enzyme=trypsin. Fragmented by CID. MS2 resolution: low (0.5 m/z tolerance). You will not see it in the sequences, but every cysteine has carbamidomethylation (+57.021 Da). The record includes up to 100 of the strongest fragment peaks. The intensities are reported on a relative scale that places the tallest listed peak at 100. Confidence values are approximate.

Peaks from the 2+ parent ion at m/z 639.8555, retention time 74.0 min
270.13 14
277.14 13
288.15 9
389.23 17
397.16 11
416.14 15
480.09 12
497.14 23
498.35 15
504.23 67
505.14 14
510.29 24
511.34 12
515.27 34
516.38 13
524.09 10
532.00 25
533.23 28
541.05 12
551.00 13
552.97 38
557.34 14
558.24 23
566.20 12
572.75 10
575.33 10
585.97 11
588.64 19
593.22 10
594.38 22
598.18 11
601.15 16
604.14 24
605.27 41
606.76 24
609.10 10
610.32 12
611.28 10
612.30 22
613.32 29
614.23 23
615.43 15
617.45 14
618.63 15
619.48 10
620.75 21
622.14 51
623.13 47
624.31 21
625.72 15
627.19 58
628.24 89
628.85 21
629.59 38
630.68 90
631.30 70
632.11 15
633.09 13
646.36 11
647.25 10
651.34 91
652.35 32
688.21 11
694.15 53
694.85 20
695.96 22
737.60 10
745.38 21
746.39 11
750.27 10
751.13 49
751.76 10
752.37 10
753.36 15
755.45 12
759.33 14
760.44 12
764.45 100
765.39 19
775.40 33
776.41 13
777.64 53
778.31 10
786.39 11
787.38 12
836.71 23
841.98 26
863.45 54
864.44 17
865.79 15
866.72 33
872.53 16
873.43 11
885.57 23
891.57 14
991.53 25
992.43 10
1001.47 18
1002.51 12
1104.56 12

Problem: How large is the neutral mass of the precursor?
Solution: 1277.696 Da, the result of (m/z minus 1.00728) times 2.

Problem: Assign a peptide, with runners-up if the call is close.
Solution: SSLQVLFDTLR (confidence 99%)

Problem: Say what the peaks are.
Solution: y3 (389.23), y4 (504.23), y5 (651.34), y6 (764.45), y7 (863.45), y9 2+ (552.97), b4 (416.14), b5 (515.27), b6 (628.24), b7 (775.40), b6-H2O (610.32), b3-H2O or y2-H2O (270.13), b3 or y2 (288.15), y8 or b9 (991.53), b10 or y9 (1104.56), p-H2O 2+ (630.68), y4 M+1 (505.14), b5 M+1 (516.38), y5 M+1 (652.35), y6 M+1 (765.39), b7 M+1 (776.41), y7 M+1 (864.44)

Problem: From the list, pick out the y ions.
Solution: y3, y4, y5, y6, y7 and y9.

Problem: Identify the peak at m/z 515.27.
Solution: Peak at m/z 515.27, assigned b5: the first 5 residues (SSLQV), charge 1+.

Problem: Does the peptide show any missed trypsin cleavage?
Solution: The peptide contains none.